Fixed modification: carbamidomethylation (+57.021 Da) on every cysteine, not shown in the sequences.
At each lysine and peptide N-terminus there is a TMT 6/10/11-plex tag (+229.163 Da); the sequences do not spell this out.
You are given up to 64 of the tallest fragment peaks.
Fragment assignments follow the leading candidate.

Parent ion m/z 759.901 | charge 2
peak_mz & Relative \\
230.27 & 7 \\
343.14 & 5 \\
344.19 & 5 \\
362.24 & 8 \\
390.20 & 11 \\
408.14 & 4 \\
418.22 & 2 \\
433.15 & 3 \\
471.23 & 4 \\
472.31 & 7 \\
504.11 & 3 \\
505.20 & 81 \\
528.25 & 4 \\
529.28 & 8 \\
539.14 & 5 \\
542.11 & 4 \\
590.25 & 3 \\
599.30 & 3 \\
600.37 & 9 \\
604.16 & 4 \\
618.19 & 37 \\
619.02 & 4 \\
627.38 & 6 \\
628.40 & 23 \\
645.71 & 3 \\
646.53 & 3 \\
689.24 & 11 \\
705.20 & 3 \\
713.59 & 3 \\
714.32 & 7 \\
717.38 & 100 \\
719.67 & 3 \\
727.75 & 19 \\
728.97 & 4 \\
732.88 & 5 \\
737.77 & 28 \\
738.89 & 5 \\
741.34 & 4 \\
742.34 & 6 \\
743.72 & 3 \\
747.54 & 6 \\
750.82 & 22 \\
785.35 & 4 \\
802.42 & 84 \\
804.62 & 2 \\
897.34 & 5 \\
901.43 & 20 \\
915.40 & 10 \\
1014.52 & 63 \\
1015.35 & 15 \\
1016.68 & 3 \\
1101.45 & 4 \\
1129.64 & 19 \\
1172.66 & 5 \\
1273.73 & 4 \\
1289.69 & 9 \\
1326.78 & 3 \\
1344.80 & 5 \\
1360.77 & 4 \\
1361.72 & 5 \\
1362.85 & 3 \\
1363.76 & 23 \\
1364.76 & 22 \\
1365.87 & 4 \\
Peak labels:
ion	m/z
a1+	362.24
b1+	390.20
y4+	418.22
b2+	505.20
a3+	590.25
b3-H2O+	600.37
b3+	618.19
b3+ iso1	619.02
a4+	689.24
b4+	717.38
precursor-H2O++	750.82
y7-NH3+	785.35
y7+	802.42
y8+	901.43
b6+	915.40
y9+	1014.52
y9+ iso1	1015.35
b7+	1101.45
y10+	1129.64
b8+	1172.66
b9+	1273.73
b10-H2O+	1326.78
b10+	1344.80
Proposed peptide: CDLVPTWATAR
Conf.: high
PTMs: only the fixed ones | Theoretical neutral mass: 1517.7863 Da | From protein: Nucleolar GTP-binding protein 2 (PAPYR_4925, A0ABQ8UL22) | Residues: 273-283 | Order taken from the database: P5-T6

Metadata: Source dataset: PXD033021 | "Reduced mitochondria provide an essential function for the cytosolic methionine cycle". Source species: Paratrimastix pyriformis. Conditions of this sample: material: cells; tmt channels: differential centrifugation subcellular fractions (LOPIT). Protease used: trypsin. Fragment spectra were generated by CID and measured on Orbitrap Fusion. Fragment tolerance: 0.5 m/z.